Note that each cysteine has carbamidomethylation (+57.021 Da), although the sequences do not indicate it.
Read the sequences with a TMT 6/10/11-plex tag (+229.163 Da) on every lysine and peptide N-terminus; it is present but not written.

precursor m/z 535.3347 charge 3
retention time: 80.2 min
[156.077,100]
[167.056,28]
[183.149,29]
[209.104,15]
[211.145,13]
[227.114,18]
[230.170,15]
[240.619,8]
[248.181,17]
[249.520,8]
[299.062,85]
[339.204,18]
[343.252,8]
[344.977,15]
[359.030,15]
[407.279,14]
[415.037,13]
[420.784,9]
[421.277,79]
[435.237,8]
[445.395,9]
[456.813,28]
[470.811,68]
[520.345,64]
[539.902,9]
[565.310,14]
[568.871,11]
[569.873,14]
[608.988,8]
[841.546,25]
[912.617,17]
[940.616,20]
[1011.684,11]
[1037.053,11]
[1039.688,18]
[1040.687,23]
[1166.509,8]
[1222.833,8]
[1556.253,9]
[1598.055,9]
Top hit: RLTIQVVPIQAH [near certain]
Modifications: only the fixed ones; Chemical formula: C70[13C]4H127N20[15N]O18; Error: +3.1 ppm; Matched intensity: 62%; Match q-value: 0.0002; Observed mass: 1602.982 Da; Specificity: one end was not made by the enzyme
Labelled peaks: [(156.08, "y(1)"), (183.15, "int PI-CO"), (209.10, "y(2)-H2O"), (211.15, "int PI"), (227.11, "y(2)"), (230.17, "tag ion"), (339.20, "int PIQ"), (421.28, "b(5)^2"), (470.81, "b(6)^2"), (520.35, "b(7)^2"), (565.31, "y(5)"), (568.87, "b(8)^2"), (841.55, "b(5)"), (912.62, "a(6)"), (940.62, "b(6)"), (1011.68, "a(7)"), (1039.69, "b(7)"), (1040.69, "b(7)+i")]

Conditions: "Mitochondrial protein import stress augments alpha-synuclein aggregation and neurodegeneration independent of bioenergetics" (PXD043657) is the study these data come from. The sample analysed here came from Mus musculus. Digestion protease: trypsin. Acquired on Orbitrap Fusion Lumos.